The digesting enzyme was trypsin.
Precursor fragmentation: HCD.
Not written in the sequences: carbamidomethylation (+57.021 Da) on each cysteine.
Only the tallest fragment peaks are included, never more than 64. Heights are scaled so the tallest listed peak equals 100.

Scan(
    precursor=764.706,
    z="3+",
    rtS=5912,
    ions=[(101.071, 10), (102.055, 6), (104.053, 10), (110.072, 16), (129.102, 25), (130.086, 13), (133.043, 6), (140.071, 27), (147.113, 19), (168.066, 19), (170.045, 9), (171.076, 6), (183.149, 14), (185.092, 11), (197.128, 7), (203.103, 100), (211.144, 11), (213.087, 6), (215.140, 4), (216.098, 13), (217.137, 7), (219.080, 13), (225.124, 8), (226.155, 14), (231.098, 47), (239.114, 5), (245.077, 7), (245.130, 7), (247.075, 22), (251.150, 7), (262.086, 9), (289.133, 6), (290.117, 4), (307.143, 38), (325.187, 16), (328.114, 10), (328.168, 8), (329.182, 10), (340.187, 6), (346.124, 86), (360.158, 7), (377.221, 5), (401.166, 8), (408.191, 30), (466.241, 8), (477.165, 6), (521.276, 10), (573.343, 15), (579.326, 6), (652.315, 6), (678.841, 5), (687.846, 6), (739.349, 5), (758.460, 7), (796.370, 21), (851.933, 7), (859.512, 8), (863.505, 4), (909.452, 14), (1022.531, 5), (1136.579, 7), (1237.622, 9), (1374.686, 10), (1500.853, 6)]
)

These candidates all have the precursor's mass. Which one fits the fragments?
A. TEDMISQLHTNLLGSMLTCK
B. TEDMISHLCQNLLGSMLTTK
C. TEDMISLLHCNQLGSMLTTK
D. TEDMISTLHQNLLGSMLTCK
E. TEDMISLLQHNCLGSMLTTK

A
The b and y ion matches total 17 for A, 5 for B, 5 for C, 14 for D and 5 for E.

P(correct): 99%
Peak identities: 101.071 is imm Q; 102.055 is imm E; 104.053 is imm M; 110.072 is imm H; 129.102 is y1-H2O; 130.086 is y1-NH3; 133.043 is imm C(cam); 147.113 is y1; 197.128 is int. LT-H2O; 203.103 is a2; 213.087 is b2-H2O; 215.140 is int. LT; 216.098 is int. SQ; 217.137 is int. MI-CO; 219.080 is int. SM; 231.098 is b2; 239.114 is int. HT; 245.077 is int. ED; 245.130 is int. MI; 247.075 is int. DM; 251.150 is int. LH; 262.086 is int. TC; 289.133 is y2-H2O; 290.117 is y2-NH3; 307.143 is y2; 328.114 is b3-H2O; 329.182 is int. ISQ; 346.124 is b3; 360.158 is int. DMI; 408.191 is y3; 466.241 is int. SQLH; 477.165 is b4; 521.276 is y4; 652.315 is y5; 678.841 is y12-H2O 2+; 687.846 is y12 2+; 739.349 is y6; 796.370 is y7; 851.933 is y15 2+; 909.452 is y8; 1022.531 is y9; 1136.579 is y10; 1237.622 is y11; 1374.686 is y12